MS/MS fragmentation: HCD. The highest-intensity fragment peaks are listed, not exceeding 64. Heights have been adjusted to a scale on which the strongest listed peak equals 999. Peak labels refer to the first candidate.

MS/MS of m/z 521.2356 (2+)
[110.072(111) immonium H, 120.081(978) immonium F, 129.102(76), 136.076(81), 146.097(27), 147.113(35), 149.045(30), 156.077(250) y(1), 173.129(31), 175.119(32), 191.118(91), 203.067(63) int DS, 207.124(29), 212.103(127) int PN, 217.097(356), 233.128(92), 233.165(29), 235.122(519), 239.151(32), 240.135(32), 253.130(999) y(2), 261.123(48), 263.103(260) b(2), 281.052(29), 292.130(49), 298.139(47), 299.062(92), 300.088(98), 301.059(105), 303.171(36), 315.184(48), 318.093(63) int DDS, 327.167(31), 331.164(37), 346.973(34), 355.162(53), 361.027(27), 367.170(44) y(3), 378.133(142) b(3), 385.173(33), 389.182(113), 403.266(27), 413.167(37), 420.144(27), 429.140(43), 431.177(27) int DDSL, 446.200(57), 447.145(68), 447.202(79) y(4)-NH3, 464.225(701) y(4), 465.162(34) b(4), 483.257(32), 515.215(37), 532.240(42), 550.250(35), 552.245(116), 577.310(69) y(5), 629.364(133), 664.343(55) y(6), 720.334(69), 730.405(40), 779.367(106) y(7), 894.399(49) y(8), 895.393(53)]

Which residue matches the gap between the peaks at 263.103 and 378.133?
The residue mass of aspartate (D) is 115.027, which matches the gap of 115.030.

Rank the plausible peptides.
FDDSLPNPH
Estimated confidence: very high

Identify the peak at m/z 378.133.
m/z 378.133 is b(3): the first 3 residues (FDD), charge 1+.

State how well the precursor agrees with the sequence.
The m/z should be 521.2354 in theory, so the error is +0.3 ppm.